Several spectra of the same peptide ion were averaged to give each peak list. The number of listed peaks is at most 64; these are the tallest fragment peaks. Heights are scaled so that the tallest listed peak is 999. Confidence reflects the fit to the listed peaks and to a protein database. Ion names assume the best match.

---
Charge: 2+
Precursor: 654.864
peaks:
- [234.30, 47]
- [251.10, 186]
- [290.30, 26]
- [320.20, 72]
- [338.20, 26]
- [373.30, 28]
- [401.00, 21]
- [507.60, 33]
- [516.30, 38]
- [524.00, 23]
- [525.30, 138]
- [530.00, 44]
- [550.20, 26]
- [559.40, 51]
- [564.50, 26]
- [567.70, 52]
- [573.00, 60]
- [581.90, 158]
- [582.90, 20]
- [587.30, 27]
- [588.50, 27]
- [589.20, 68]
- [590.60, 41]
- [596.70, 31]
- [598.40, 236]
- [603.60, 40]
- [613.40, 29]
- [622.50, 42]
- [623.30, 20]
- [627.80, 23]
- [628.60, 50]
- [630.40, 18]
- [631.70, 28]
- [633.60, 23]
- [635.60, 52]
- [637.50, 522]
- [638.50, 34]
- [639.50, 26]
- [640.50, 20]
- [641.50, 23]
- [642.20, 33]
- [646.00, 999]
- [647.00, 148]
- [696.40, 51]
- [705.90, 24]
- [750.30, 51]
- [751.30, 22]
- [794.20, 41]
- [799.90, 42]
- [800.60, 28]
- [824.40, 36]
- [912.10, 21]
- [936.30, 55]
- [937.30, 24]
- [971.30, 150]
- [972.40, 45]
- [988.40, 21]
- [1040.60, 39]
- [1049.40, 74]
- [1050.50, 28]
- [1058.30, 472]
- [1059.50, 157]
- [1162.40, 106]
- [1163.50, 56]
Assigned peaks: 373.30 y3 | 559.40 y4 | 696.40 y5 | 824.40 y6 | 971.30 y7 | 1058.30 y8 | 598.40 y9^2+ | 251.10 b2 | 338.20 b3 | 750.30 b6 | 936.30 b7 | 1049.40 b8 | 525.30 b8^2+ | 1162.40 b9 | 581.90 b9^2+ | 320.20 b3-18 | 646.00 prec-18^2+ | 751.30 b6 isotope | 937.30 b7 isotope | 972.40 y7 isotope | 1050.50 b8 isotope | 1059.50 y8 isotope | 1163.50 b9 isotope
Interpretation: LHSFQHWLIK
Probability correct: 0.99
Modifications: none
Formula: C64H93N17O13
Explained intensity: 62%
Bonds covered: 9 of 9
Source protein: ATP synthase F(0) complex subunit a (Mt-atp6, P05504)
Position in protein: 42-51
Organism: Rattus norvegicus
Order not fixed by the main ion series: none

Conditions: The sample derives from Rattus norvegicus. The method of fragmentation was CID. Fragment masses are of low resolution, good to about 0.5 m/z.